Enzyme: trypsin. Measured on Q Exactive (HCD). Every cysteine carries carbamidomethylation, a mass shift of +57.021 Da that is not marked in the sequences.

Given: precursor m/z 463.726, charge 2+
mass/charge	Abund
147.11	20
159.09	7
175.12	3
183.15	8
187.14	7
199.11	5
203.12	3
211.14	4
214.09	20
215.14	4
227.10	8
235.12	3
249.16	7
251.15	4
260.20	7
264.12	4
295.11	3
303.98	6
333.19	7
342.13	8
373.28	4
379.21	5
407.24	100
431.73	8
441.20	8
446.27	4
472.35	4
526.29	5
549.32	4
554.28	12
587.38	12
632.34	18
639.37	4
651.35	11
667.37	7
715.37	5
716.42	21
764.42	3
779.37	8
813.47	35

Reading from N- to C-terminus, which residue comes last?
Lysine (K)

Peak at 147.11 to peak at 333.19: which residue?
For a gap of 186.08, the match is tryptophan (W), with residue mass 186.08.

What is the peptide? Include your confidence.
FM(+15.99)ADLWK
Probability: 0.99

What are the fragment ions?
147.11: y1, 333.19: y2, 446.27: y3, 632.34: y5, 779.37: y6, 295.11: b2, 715.37: y6-CH4SO, 431.73: prec-CH4SO^2, 159.09: immonium W
Probably mixed in: LPEDVLLK (2+), giving 211.14: b2, 260.20: y2, 373.28: y3, 472.35: y4, 554.28: b5, 587.38: y5, 667.37: b6, 716.42: y6, 813.47: y7